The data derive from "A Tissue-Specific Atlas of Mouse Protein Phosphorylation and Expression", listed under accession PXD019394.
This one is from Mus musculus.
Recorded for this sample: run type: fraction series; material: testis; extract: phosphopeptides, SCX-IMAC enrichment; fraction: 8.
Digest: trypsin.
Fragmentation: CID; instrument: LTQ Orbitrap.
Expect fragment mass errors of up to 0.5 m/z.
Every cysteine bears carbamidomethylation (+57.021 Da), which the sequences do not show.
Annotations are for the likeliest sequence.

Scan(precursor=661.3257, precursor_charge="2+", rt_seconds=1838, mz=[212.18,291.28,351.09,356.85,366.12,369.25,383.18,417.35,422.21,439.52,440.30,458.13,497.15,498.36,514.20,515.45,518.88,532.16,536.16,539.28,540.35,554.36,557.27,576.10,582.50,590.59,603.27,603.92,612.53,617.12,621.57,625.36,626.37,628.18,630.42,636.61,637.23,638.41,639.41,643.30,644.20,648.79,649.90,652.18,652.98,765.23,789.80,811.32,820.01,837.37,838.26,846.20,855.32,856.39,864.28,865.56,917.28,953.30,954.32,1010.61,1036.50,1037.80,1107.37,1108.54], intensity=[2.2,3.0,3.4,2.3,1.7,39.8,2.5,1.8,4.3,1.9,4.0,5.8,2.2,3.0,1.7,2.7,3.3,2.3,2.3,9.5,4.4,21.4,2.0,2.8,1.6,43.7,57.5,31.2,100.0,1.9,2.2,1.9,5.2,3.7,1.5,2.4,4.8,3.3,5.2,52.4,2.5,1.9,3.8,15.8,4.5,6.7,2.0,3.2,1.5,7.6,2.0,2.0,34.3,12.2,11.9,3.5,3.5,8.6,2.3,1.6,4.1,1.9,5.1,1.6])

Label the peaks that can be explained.
y3 = 369.25, y4 = 536.16, y5 = 637.23, y6 = 765.23, y6^2+ = 383.18, y7 = 864.28, y9 = 1036.50, y10 = 1107.37, y10^2+ = 554.36, b5 = 458.13, b6 = 557.27, b9 = 953.30, y3-H2O = 351.09, b9-H3PO4 = 855.32, y5-H3PO4 or b6-H2O = 539.28, precursor-H3PO4^2+ = 612.53, precursor-H2O^2+ = 652.18, b9-H3PO4 13C = 856.39, b9 13C = 954.32, y10 13C = 1108.54

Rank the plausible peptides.
TLAGDVKTS(+79.97)PPR [95%]